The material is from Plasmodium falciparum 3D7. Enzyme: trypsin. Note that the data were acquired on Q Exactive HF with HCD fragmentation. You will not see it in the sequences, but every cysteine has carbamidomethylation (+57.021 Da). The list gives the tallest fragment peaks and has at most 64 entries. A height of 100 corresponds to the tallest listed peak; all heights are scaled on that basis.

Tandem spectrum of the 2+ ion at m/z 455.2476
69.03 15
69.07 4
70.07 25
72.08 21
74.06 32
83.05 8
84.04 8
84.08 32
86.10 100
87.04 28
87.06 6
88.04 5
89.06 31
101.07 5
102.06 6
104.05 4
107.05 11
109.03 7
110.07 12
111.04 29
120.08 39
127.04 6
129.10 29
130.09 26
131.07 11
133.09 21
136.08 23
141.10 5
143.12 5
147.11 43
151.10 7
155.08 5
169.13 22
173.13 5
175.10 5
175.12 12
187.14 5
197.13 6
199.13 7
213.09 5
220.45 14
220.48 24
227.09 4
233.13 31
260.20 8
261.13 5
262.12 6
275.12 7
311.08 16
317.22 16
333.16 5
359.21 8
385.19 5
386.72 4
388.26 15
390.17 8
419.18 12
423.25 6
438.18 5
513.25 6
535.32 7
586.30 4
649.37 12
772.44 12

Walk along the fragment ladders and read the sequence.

Precursor m/z 455.2476, charge 2+, neutral mass 908.481 Da.

y series, C-terminal end first, starting from the mass of water plus a proton (19.018):
y1 147.11: +128.09 = K
y2 260.20: +113.09 = L/I
y3 317.22: +57.02 = G
y4 388.26: +71.04 = A
y5 535.32: +147.06 = F
y6 649.37: +114.05 = N
The whole peptide (MH+) lies 260.12 above the last y ion, matching a gap that could be L/I + M(+15.99), or P + Y

Combined: [gap 260.12]NFAGLK. These steps give only the mass of each gap. Read L as L or I.

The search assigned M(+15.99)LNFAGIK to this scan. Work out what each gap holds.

Gap 260.12 -> M(+15.99)L (260.119)
Calculated mass 908.479 Da; observed 908.481 Da.

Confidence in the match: 99%
Peak annotations: 147.11 (y1); 260.20 (y2); 317.22 (y3); 388.26 (y4); 535.32 (y5); 649.37 (y6); 261.13 (b2); 129.10 (y1-18); 130.09 (y1-17); 197.13 (b2-64); 586.30 (b6-64); 233.13 (a2); 423.25 (p-64^2+); 333.16 (internal-NFA); 390.17 (internal-NFAG); 84.08 (K-17 immonium); 86.10 (L/I immonium); 87.06 (N immonium); 104.05 (M immonium); 120.08 (F immonium)